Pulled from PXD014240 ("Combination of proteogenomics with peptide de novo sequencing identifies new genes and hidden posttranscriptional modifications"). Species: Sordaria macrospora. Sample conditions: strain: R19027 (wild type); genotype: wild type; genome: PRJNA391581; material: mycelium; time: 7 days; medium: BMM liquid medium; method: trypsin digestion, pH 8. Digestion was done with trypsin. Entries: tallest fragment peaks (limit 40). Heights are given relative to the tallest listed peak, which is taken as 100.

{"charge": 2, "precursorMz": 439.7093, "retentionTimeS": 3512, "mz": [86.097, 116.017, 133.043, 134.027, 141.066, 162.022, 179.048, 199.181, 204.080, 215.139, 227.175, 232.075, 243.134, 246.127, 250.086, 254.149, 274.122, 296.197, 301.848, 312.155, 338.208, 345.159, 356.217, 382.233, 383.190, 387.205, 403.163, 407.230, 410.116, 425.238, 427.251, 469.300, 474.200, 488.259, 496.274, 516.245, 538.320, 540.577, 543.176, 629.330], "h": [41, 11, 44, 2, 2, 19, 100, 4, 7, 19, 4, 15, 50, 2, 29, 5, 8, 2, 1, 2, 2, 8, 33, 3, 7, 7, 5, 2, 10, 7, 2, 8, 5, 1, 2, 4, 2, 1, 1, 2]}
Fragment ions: 179.048 y1, 243.134 b2, 133.043 imm C(cam), 86.097 imm L/I, 356.217 b3, 250.086 y2, 215.139 a2, 232.075 y2-H2O, 410.116 y3, 345.159 int LC[Carbamidomethyl]A, 469.300 b4, 274.122 int LC[Carbamidomethyl], 387.205 int LLC[Carbamidomethyl], 516.245 int ELLC[Carbamidomethyl], 199.181 int LL-CO, 227.175 int LL, 338.208 b3-H2O, 629.330 b5, 246.127 int LC[Carbamidomethyl]-CO
Proposed peptide: IELLC[Carbamidomethyl]AC[Carbamidomethyl]
Estimated probability: 98%
Mods: carbamidomethylation on C5 and carbamidomethylation on C7
Formula: C36H63N9O12S2
Error: +0.3 ppm
Intensity explained: 81%
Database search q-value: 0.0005
Protein's organism: Sordaria macrospora
Measured neutral mass: 877.404 Da
Cleavage: one end was not made by the enzyme
Residues whose order the peaks leave open: I1-E2